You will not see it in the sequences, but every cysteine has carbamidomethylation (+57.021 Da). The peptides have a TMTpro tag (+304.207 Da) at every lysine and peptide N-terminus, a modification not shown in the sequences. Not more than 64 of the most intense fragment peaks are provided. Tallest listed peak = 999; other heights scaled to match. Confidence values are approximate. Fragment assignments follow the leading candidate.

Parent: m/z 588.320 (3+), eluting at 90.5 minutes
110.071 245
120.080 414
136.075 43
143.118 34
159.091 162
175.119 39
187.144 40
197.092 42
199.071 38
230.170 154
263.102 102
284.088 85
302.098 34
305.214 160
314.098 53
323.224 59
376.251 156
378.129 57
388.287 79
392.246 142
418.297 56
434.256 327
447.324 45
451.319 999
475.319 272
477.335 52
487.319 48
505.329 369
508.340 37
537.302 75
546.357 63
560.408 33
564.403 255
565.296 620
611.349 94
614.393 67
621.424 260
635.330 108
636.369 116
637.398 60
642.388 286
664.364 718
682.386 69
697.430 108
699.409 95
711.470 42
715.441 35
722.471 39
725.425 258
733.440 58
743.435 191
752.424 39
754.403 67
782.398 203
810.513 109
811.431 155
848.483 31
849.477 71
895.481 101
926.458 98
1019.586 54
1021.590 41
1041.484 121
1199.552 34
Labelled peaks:
ion	m/z
imm(F)	120.080
internal-FD	263.102
cleaved tag	305.214
internal-FDD	378.129
b1	434.256
y1	451.319
a2	537.302
y2	564.403
b2	565.296
y3	621.424
a3	636.369
b3	664.364
y4	722.471
b4	811.431
b5	926.458
b6	1041.484
b8	1199.552
Candidate sequences:
* EMVFDDTGLK: 0.99
PTMs: only the fixed ones | Monoisotopic mass: 1761.9468 Da | Matched intensity: 50% | Bonds covered: 9 of 9 | Organism: Mus musculus | Order not fixed by the main ion series: none

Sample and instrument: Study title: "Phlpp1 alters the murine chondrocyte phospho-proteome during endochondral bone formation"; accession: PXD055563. In terms of species, the sample is from Mus musculus. Sample conditions: material: chondrocytes; extract: total protein (unenriched); fraction: 12. Enzyme used for proteolysis: trypsin. Acquisition instrument: Orbitrap Fusion Lumos.